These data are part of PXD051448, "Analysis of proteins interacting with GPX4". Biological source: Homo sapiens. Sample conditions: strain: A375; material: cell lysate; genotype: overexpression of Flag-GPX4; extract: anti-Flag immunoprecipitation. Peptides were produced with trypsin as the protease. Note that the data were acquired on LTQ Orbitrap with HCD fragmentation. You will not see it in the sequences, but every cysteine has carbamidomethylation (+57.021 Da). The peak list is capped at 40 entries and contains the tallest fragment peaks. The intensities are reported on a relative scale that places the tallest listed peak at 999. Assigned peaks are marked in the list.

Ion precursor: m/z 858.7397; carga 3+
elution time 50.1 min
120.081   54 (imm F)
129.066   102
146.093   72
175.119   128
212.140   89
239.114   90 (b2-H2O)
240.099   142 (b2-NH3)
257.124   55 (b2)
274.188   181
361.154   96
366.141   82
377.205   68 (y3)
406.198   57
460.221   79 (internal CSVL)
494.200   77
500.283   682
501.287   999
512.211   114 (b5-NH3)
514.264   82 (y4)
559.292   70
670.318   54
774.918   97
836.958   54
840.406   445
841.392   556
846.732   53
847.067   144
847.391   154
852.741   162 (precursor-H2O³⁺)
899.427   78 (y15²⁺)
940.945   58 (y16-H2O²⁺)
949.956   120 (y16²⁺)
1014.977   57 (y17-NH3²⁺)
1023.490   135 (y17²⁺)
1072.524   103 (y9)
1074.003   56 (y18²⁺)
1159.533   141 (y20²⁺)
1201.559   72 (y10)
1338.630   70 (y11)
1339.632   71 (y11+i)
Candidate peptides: {"QQGNTFTCSVLHEGLHNHHTEK": "90%"}
Modifications: only the fixed ones
Share of listed intensity explained: 30%
Cleavages seen: 10 of 21
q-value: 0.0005
Measured neutral mass: 2573.197 Da
Order taken from the database: G3-N4, C8-L11, G14-H18, T20-K22